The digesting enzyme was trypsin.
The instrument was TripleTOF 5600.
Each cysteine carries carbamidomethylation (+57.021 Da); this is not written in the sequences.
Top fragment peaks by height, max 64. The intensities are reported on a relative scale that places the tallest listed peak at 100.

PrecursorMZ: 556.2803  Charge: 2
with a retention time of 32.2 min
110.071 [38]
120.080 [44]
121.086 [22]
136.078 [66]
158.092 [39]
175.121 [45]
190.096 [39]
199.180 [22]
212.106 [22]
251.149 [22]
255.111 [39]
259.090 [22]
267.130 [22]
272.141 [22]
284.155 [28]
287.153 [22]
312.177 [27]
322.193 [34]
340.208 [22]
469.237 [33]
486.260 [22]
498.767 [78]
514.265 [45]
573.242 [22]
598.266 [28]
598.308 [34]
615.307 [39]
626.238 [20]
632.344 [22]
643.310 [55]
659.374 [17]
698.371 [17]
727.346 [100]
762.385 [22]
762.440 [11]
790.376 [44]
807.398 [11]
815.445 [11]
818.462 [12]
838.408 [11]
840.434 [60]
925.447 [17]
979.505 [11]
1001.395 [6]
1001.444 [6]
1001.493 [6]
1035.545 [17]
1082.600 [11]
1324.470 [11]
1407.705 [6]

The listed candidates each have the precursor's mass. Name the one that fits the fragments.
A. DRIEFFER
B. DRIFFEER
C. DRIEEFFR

Option C: DRIEEFFR.

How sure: secure, 99%
Assignments: F immonium (120.080), y1-NH3 (158.092), y1 (175.121), b2-NH3 (255.111), b2 (272.141), y2 (322.193), y7(2+) (498.767), b4 (514.265), y4 (598.308), b5 (643.310), y5 (727.346), a6 (762.385), b6 (790.376), y6 (840.434), y7-NH3 (979.505)